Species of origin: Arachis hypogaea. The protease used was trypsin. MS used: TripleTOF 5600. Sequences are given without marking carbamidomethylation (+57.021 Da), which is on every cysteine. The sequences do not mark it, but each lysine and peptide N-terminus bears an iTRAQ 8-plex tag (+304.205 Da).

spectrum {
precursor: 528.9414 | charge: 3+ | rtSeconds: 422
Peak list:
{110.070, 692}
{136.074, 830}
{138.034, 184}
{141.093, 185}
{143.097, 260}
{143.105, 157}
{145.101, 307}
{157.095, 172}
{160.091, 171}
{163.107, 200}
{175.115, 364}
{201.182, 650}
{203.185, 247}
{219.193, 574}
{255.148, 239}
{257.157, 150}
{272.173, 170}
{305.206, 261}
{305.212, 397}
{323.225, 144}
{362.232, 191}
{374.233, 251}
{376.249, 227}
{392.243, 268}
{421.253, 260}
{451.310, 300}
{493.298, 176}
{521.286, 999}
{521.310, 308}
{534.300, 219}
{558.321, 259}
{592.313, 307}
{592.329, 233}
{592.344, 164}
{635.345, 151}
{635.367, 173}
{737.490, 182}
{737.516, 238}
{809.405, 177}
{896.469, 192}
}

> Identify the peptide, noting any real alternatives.
SEAPSSSTYVPR 99%

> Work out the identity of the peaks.
521.29 b2; 136.07 Imm-Y; 305.21 tag ion; 392.24 b1; 255.15 y2-17; 592.33 b3; 534.30 y4; 809.41 y7; 493.30 a2; 272.17 y2; 635.35 y5

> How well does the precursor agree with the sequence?
Expected m/z 528.9439; deviation -4.7 ppm.

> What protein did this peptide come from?
Lipoxygenase (Ahy_A09g045487, A0A445BMH5), residues 261 to 272 (other genes whose proteins hold it: 4).

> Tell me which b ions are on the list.
b1, b2 and b3.

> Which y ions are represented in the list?
y2, y4, y5 and y7.